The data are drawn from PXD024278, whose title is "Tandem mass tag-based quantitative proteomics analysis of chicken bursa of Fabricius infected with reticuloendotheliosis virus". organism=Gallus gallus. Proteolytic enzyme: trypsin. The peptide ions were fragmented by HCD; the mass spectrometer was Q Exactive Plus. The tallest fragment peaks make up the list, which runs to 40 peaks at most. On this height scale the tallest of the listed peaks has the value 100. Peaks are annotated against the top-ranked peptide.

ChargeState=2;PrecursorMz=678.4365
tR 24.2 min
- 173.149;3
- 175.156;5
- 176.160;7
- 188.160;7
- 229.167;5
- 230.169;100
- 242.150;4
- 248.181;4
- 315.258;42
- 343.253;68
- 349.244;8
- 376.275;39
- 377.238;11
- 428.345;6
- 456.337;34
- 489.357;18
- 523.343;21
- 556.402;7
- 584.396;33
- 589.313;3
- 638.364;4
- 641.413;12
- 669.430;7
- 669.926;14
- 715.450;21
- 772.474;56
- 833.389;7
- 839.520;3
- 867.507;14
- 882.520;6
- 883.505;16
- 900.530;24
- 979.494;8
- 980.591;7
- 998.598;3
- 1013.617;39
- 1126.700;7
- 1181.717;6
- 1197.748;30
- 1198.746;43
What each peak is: y1 = 376.275, y2 = 489.357, y4 = 715.450, y5 = 772.474, y6 = 900.530, y7 = 1013.617, b1 = 343.253, b2 = 456.337, b3 = 584.396, b4 = 641.413, b6 = 867.507, b7 = 980.591, y6-18 = 882.520, y6-17 = 883.505, a1 = 315.258, a2 = 428.345, a3 = 556.402, a6 = 839.520, precursor-18^2 = 669.430, precursor-17^2 = 669.926, int. IQ = 242.150, whole tag = 230.169
Candidates:
* [TMT6plex]-IIQGPEIK[TMT6plex] (confident, 99%)
Molecular formula: C57[13C]8H112N12[15N]2O16
Monoisotopic mass: 1354.8590 Da
Explained intensity: 76%
Cleavages seen: 6 of 7
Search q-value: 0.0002